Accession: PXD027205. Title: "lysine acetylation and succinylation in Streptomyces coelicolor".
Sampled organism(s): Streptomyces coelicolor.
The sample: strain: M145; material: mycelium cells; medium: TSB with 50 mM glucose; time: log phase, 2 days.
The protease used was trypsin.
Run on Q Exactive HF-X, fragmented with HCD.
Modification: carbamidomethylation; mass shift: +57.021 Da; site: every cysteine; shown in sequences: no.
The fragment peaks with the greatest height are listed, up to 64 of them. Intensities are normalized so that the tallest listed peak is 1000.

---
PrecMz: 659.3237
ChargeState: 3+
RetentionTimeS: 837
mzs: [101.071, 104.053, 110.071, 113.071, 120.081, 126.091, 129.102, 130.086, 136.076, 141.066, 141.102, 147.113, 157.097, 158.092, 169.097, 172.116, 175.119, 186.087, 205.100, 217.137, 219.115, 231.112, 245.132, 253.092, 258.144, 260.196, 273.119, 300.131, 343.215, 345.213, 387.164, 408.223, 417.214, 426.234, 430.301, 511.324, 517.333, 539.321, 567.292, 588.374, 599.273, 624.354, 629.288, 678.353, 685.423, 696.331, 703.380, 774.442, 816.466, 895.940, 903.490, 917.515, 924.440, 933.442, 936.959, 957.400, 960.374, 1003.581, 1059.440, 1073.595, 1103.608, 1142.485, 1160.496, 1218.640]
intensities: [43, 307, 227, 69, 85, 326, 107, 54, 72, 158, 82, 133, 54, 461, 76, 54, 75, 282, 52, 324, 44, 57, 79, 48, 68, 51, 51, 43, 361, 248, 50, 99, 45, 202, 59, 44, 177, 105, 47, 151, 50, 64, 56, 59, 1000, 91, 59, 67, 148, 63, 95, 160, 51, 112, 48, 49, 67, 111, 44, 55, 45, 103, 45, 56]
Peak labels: 104.053 = immonium M, 110.071 = immonium H, 126.091 = immonium K(ac)-NH3, 129.102 = y1-H2O, 130.086 = y1-NH3, 136.076 = immonium Y, 141.102 = internal-PA-CO, 147.113 = y1, 158.092 = a2, 169.097 = internal-PA, 186.087 = b2, 253.092 = internal-HD, 258.144 = internal-SK[+42.0106], 260.196 = y2, 273.119 = internal-ANS, 300.131 = b3, 343.215 = y6++, 387.164 = b4, 426.234 = internal-PASK[+42.0106], 430.301 = y3, 517.333 = y4, 539.321 = internal-PASK[+42.0106]I, 588.374 = y5, 678.353 = y12++, 685.423 = y6, 816.466 = y7, 895.940 = y16++, 917.515 = y8, 960.374 = b9, 1059.440 = b10, 1103.608 = y10, 1142.485 = b11-H2O, 1160.496 = b11, 1218.640 = y11
Putative peptide: NANSAYHDSVTMPASK[+42.0106]IK (99%)
Theoretical neutral mass: 1974.9469 Da | Precursor error: +1.2 ppm | Backbone bonds with an ion: 15 of 17 | Source protein: Small ribosomal subunit protein uS8 (rpsH, P49399) | Residues: 16-33 | Organism: Streptomyces coelicolor